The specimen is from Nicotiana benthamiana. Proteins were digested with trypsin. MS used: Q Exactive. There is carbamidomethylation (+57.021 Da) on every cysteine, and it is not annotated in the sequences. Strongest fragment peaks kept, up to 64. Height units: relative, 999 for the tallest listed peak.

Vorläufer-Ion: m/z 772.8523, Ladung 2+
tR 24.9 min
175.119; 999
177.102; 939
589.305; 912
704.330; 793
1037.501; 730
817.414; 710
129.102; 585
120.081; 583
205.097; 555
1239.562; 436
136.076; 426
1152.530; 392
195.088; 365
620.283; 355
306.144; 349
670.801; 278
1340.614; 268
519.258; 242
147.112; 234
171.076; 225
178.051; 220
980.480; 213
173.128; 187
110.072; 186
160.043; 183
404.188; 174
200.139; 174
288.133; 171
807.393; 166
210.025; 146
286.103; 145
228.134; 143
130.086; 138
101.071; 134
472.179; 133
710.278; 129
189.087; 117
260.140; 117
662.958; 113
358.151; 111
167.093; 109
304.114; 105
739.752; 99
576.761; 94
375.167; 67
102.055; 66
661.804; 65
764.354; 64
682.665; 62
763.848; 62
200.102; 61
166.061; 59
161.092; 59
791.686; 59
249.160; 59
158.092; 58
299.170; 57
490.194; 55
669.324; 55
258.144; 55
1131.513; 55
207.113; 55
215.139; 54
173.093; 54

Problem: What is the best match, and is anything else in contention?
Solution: GFTSDGYIDGKNDR, probability 99%

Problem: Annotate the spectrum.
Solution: 175.119 = y1 | 404.188 = y3 | 589.305 = y5 | 704.330 = y6 | 817.414 = y7 | 980.480 = y8 | 1037.501 = y9 | 519.258 = y9++ | 1152.530 = y10 | 576.761 = y10++ | 1239.562 = y11 | 620.283 = y11++ | 1340.614 = y12 | 670.801 = y12++ | 205.097 = b2 | 306.144 = b3 | 158.092 = y1-NH3 | 661.804 = y12-H2O++ | 288.133 = b3-H2O | 375.167 = b4-H2O | 490.194 = b5-H2O | 710.278 = b7-H2O | 177.102 = a2 | 763.848 = precursor-H2O++ | 161.092 = int(TS-CO) | 171.076 = int(TS-H2O) | 189.087 = int(TS) | 286.103 = int(TSD-H2O) | 304.114 = int(TSD) | 120.081 = imm(F) | 136.076 = imm(Y) | 764.354 = precursor-H2O++ isotope

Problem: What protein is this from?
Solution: 3-oxoacyl-[acyl-carrier-protein] synthase I, chloroplastic (LOC104246986, A0A1U7YQU4, Nicotiana sylvestris), residues 109 to 122 (other genes whose proteins hold it: 2).

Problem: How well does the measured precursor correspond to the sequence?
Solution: Error -0.2 ppm vs. calculated m/z 772.8524.